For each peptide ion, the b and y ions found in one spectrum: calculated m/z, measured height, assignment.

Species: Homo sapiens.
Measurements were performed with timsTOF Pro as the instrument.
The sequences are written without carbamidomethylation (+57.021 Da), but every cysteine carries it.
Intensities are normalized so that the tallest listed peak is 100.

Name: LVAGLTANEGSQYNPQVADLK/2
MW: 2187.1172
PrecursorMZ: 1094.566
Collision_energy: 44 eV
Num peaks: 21
260.197 100 y2
341.218 85 b4
375.224 61 y3
446.261 78 y4
454.302 66 b5
545.329 75 y5
555.350 54 b6
626.387 30 b7
673.388 28 y6
740.430 54 b8
770.441 64 y7
869.473 55 b9
884.484 55 y8
926.494 52 b10
1013.526 80 b11
1047.547 26 y9
1141.585 48 b12
1262.638 73 y11
1319.659 54 y12
1418.691 30 b14
1448.702 17 y13

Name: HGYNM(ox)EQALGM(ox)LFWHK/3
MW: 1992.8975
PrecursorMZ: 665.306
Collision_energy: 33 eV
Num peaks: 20
284.172 100 y2
310.118 46 b5^2+
358.151 30 b3
374.640 89 b6^2+
438.669 48 b7^2+
470.251 62 y3
472.194 67 b4
474.187 59 b8^2+
559.794 47 y9^2+
617.319 40 y4
619.229 51 b5
632.758 41 b11^2+
730.404 39 y5
748.272 61 b6
876.331 41 b7
877.439 41 y6
934.460 16 y7
947.368 32 b8
1047.544 9 y8
1117.473 47 b10

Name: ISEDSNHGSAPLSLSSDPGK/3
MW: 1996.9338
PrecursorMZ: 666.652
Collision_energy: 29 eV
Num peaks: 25
204.134 60 y2
301.187 100 y3
330.166 8 b3
395.701 51 y8^2+
416.214 26 y4
499.712 55 b10^2+
500.769 65 y10^2+
548.239 55 b11^2+
590.278 59 y6
604.781 31 b12^2+
648.297 47 b13^2+
703.362 39 y7
777.381 35 y16^2+
783.327 17 b7
790.394 62 y8
834.895 43 y17^2+
897.911 33 b18^2+
899.416 38 y18^2+
903.478 21 y9
927.380 45 b9
942.932 94 y19^2+
998.417 21 b10
1000.531 55 y10
1095.470 36 b11
1295.586 18 b13

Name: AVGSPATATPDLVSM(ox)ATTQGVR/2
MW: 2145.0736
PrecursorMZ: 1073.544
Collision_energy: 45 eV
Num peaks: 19
315.166 55 b4
331.209 57 y3
412.219 38 b5
483.256 68 b6
560.315 49 y5
584.304 48 b7
655.341 70 b8
661.363 73 y6
732.400 27 y7
756.389 100 b9
879.435 13 y8
966.467 59 y9
968.468 12 b11
1065.536 73 y10
1081.552 54 b12
1180.621 13 b13
1390.699 38 y13
1491.747 12 y14
1562.784 23 y15

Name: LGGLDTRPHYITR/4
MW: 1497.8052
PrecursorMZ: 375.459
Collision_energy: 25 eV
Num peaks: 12
276.167 42 y2
345.190 22 y5^2+
389.251 35 y3
393.716 46 y6^2+
471.767 54 y7^2+
522.291 62 y8^2+
552.314 37 y4
579.804 100 y9^2+
636.346 30 y10^2+
664.857 46 y11^2+
689.373 42 y5
786.426 49 y6

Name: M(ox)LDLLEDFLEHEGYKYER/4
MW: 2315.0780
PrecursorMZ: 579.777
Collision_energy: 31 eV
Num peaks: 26
261.127 36 b2
304.162 28 y2
376.154 58 b3
467.225 91 y3
472.727 36 y7^2+
489.238 48 b4
541.257 100 y8^2+
595.320 66 y4
602.322 7 b5
605.778 75 y9^2+
662.320 92 y10^2+
731.364 30 b6
735.854 50 y11^2+
758.383 26 y5
793.368 39 y12^2+
815.405 63 y6
846.391 36 b7
857.889 82 y13^2+
914.431 26 y14^2+
944.447 74 y7
970.973 26 y15^2+
1071.490 25 b17^2+
1081.506 52 y8
1210.549 31 y9
1323.633 20 y10
1558.709 7 b13

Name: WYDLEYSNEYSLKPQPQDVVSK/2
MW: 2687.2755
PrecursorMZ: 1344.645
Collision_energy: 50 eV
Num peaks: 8
234.145 100 y2
432.282 96 y4
465.177 76 b3
997.531 81 y9
1125.626 57 y10
1200.484 89 b9
1325.742 56 y12
1563.664 54 b12

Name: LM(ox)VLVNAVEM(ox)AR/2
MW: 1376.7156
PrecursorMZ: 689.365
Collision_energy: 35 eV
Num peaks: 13
261.127 90 b2
360.195 100 b3
393.191 41 y3
473.279 75 b4
572.348 46 b5
621.302 45 y5
692.340 39 y6
757.428 62 b7
806.383 81 y7
905.451 68 y8
1018.535 66 y9
1117.603 45 y10
1203.611 45 b11

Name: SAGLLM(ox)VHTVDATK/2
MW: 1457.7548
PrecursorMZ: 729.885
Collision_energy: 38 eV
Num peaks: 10
329.182 100 b4
434.225 46 y4
442.266 94 b5
634.341 76 y6
688.370 85 b7
771.400 78 y7
870.468 41 y8
1017.503 57 y9
1140.572 31 b11
1211.609 13 b12

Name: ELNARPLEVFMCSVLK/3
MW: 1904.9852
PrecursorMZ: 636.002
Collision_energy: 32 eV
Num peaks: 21
260.197 49 y2
341.188 39 b6^2+
359.265 51 y3
442.722 49 y7^2+
446.297 61 y4
584.315 25 b5
585.319 35 b10^2+
606.328 57 y5
681.368 48 b6
737.368 39 y6
739.897 20 y12^2+
775.415 42 y13^2+
794.452 18 b7
832.437 52 y14^2+
880.447 35 b15^2+
884.437 30 y7
888.979 55 y15^2+
923.495 59 b8
983.505 100 y8
1022.563 8 b9
1225.632 22 y10

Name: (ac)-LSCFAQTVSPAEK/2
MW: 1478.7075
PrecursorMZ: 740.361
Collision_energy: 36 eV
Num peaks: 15
243.134 54 b2
347.193 44 y3
403.165 66 b3
444.245 93 y4
531.277 100 y5
550.233 60 b4
621.270 51 b5
630.346 34 y6
731.393 70 y7
749.329 28 b6
850.376 28 b7
859.452 70 y8
930.489 36 y9
1077.557 49 y10
1237.588 35 y11

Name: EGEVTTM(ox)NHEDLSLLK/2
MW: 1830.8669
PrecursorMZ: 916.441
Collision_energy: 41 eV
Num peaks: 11
260.197 27 y2
316.114 84 b3
373.281 100 y3
415.182 34 b4
460.313 44 y4
516.230 49 b5
573.397 12 y5
688.424 78 y6
817.467 42 y7
1068.568 40 y9
1144.458 34 b10

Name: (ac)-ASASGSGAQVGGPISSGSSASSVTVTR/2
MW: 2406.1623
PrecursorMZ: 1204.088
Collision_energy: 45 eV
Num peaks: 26
276.167 93 y2
375.235 44 y3
476.283 54 y4
503.210 37 b6
560.231 8 b7
631.268 50 b8
662.383 8 y6
749.415 59 y7
759.327 75 b9
820.452 73 y8
858.395 100 b10
907.484 36 y9
915.417 48 b11
972.438 38 b12
994.516 9 y10
1051.538 23 y11
1069.491 35 b13
1138.570 9 y12
1182.575 54 b14
1225.602 32 y13
1269.607 33 b15
1356.639 30 b16
1435.739 27 y15
1492.760 50 y16
1549.782 34 y17
1587.724 10 b19

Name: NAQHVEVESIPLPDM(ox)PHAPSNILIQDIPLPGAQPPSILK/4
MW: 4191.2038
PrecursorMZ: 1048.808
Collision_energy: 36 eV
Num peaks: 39
260.197 8 y2
327.713 19 y6^2+
340.162 23 b6^2+
497.733 20 b9^2+
504.298 60 y10^2+
550.273 31 b5
554.275 23 b10^2+
557.366 14 y5
602.801 17 b11^2+
609.366 100 y12^2+
654.419 82 y6
659.344 21 b12^2+
665.908 24 y13^2+
679.316 17 b6
723.422 17 y14^2+
778.384 10 b7
782.477 17 y7
787.451 16 y15^2+
843.993 20 y16^2+
853.514 8 y8
910.536 14 y9
991.475 9 b18^2+
994.459 14 b9
1007.588 40 y10
1107.543 11 b10
1120.672 7 y11
1140.539 19 b21^2+
1141.660 18 y22^2+
1197.081 9 b22^2+
1204.596 7 b11
1217.725 38 y12
1253.623 20 b23^2+
1310.165 19 b24^2+
1317.680 7 b12
1330.809 12 y13
1374.195 22 b25^2+
1431.708 33 b26^2+
1445.836 8 y14
1488.250 22 b27^2+